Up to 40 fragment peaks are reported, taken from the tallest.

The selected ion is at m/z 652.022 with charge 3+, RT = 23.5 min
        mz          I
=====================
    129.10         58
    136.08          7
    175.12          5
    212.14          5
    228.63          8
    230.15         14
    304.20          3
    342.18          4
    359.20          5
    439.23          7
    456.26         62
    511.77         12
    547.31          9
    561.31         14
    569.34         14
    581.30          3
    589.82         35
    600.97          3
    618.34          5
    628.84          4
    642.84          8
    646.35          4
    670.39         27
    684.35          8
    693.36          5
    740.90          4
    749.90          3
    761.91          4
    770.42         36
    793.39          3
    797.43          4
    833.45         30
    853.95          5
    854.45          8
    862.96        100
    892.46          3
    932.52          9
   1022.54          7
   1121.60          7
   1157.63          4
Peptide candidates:
  TKGQPREPQVYTLPPSR [confident, 99%]
Modified residues: none
Molecular formula: C86H140N26O26
Explained intensity: 78%
Bond coverage: 11 of 16
Neutral mass: 1953.044 Da
Identified fragments: 862.96 (y15^2+), 456.26 (y4), 770.42 (y13^2+), 833.45 (y7), 670.39 (y6), 569.34 (y5), 561.31 (b10^2+), 230.15 (b2), 511.77 (b9^2+), 932.52 (y8), 228.63 (y4^2+), 684.35 (b12-H2O^2+), 854.45 (y15-NH3^2+), 642.84 (b11^2+), 1121.60 (b10), 1022.54 (b9), 439.23 (y4-NH3), 136.08 (imm(Y)), 175.12 (y1), 693.36 (b12^2+), 212.14 (b2-H2O), 853.95 (y15-H2O^2+), 618.34 (y16^3+), 359.20 (y3), 1157.63 (y10), 342.18 (y3-NH3), 646.35 (p-NH3^3+), 740.90 (b13-H2O^2+), 797.43 (b7), 761.91 (y13-NH3^2+), 749.90 (b13^2+)

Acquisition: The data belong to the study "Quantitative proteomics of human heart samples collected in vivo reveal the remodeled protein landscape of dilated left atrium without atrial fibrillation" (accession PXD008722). Sample species: Homo sapiens. Sample details: material: right atrium biopsy; clinical group: mitral valve regurgitation; fraction: 1. The protease here was trypsin. The spectra come from Q Exactive, and fragmentation was by HCD.